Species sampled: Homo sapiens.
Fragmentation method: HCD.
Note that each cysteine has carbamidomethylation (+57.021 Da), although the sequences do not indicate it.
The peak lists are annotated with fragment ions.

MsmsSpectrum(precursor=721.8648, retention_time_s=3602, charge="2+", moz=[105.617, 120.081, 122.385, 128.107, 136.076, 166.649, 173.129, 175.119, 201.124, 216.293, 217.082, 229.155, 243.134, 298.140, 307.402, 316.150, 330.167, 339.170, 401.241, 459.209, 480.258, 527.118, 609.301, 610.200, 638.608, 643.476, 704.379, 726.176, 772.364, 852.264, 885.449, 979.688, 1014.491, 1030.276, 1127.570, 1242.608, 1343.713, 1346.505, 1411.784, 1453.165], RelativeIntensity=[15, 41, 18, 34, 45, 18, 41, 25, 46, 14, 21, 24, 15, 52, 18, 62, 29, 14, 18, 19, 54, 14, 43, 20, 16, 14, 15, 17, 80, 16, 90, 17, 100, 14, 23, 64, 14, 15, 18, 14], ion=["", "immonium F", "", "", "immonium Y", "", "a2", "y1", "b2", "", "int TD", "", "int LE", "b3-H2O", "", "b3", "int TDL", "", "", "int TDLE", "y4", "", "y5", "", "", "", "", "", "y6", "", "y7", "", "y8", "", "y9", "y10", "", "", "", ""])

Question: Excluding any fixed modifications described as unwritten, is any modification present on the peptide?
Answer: No, none.

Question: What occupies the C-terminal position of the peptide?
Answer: R (arginine).

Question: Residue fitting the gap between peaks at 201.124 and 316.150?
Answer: The observed gap, 115.026, agrees with the residue mass of aspartate (D), 115.027.

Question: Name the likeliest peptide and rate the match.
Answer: VTDLELYEAFSR
Conf.: near certain, 99%

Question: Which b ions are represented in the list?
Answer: b2 and b3.

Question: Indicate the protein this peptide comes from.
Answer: Dihydropyrimidinase (DPYS, Q14117), residues 170 to 181.